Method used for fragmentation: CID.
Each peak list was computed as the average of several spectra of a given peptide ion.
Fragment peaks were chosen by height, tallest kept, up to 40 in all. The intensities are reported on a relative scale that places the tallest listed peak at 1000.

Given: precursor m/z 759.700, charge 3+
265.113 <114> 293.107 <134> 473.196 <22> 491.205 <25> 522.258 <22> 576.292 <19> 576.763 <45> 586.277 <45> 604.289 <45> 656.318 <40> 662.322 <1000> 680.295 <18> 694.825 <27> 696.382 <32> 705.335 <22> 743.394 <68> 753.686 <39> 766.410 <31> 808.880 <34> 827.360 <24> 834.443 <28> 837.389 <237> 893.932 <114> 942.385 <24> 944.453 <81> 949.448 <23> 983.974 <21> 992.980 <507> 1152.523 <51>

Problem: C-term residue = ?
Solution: Lysine, K.

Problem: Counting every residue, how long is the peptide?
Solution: Number of residues: 20.

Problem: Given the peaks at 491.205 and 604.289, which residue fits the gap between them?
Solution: gap=113.084; residue=leucine or isoleucine (L/I); residue mass=113.084

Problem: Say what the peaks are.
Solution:
* 680.295 = y6
* 827.360 = y7 +F
* 942.385 = y8 +D
* 1152.523 = y10 +PL
* 576.763 = y10(2+)
* 694.825 = y12(2+) +VH
* 808.880 = y14(2+) +VE
* 837.389 = y15(2+) +G
* 893.932 = y16(2+) +I
* 944.453 = y17(2+) +T
* 992.980 = y18(2+) +P
* 662.322 = y18(3+)
* 705.335 = y19(3+) +E
* 293.107 = b2 +YE
* 491.205 = b4 +PT
* 604.289 = b5 +I
* 983.974 = y18-H2O(2+)
* 473.196 = b4-H2O
* 586.277 = b5-H2O
* 265.113 = a2
* 576.292 = a5
* 753.686 = parent-H2O(3+)

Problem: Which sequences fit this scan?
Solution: YEPTIGVEVHPLDFTTNC[Carbamidomethyl]GK
How sure: 0.99